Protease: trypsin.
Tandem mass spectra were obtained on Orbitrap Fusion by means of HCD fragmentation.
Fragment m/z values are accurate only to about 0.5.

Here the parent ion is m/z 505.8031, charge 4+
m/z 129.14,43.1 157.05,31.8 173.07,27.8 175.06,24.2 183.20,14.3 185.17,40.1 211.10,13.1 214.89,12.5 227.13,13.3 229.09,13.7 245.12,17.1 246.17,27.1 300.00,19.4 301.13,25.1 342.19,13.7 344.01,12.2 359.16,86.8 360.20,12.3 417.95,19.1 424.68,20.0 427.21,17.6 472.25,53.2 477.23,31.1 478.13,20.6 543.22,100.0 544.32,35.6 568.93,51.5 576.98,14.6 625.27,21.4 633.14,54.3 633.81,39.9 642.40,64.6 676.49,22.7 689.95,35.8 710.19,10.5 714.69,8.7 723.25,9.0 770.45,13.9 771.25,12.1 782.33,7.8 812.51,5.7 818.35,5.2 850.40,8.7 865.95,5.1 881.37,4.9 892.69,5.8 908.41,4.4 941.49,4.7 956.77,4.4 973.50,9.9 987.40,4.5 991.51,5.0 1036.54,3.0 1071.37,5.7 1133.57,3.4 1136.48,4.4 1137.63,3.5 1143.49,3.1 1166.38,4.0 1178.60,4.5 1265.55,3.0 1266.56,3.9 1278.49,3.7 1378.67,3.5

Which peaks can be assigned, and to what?
y1 +R 175.06
y2 +A 246.17
y3 +I 359.16
y4 +I 472.25
y5 +A 543.22
y6 +V 642.40
b4 427.21
b8 850.40
b11 +GND 1136.48
b11^2 568.93
b12 +E 1265.55
b12^2 633.14
b13 +L 1378.67
b13^2 689.95
y1-H2O 157.05
y2-NH3 229.09
y3-NH3 342.19
y11-H2O^2 576.98
y12-H2O 1266.56
y3+i 360.20
y5+i 544.32
b11+i 1137.63

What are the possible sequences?
KGKLPIVNGNDELVAIIAR [confident]

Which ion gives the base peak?
The m/z 543.22 peak is y5, meaning the last 5 residues (AIIAR), charge 1+.

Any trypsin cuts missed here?
2 missed: after K1 and K3.

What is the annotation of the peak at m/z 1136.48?
The signal at m/z 1136.48 corresponds to b11, namely the first 11 residues (KGKLPIVNGND), charge 1+.